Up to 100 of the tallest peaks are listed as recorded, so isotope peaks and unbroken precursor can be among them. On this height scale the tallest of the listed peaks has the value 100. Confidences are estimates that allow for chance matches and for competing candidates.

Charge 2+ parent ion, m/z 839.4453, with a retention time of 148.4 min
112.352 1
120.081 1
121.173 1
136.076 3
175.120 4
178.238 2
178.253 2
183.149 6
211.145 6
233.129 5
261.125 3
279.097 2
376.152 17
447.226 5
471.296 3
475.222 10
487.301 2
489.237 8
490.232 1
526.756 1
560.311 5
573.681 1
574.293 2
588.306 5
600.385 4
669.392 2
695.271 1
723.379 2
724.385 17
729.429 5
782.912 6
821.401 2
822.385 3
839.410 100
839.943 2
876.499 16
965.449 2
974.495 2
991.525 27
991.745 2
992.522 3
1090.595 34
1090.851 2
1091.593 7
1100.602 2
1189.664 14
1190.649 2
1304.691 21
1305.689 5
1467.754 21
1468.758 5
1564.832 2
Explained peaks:
175.12,y1
487.30,y4
600.39,y5
729.43,y6
876.50,y7
991.53,y8
1090.60,y9
1189.66,y10
1304.69,y11
1467.75,y12
782.91,y13^2
211.15,b2
489.24,b4
588.31,b5
974.50,y8-NH3
183.15,a2
560.31,a5
233.13,int. PY-CO
261.13,int. PY
279.10,int. YD
376.15,int. PYD
475.22,int. PYDV
574.29,int. PYDVV
120.08,Imm-F
136.08,Imm-Y
992.52,y8 M+1
1091.59,y9 M+1
1305.69,y11 M+1
1468.76,y12 M+1
Sequence: LPYDVVDFEIQLAR
Match probability: 99%
Mods: none; Formula: C78H120N18O23; Precursor error: -0.8 ppm; Cleavages seen: 11 of 13; From protein: Dihydropyrimidine dehydrogenase [NADP(+)] (dpyd-1, Q18164); Protein's organism: Caenorhabditis elegans; Stretches of unproven order: Q11-A13

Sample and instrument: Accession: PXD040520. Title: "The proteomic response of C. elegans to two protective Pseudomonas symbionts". The sample was taken from Caenorhabditis elegans. Experimental condition: material: whole body; genotype: wild type; treatment: Escherichia coli OP50 (control); time: 12 h post L4 (young adult); medium: peptone-free medium plates. Digested with trypsin. Recorded with HCD fragmentation (instrument: Orbitrap Fusion Lumos).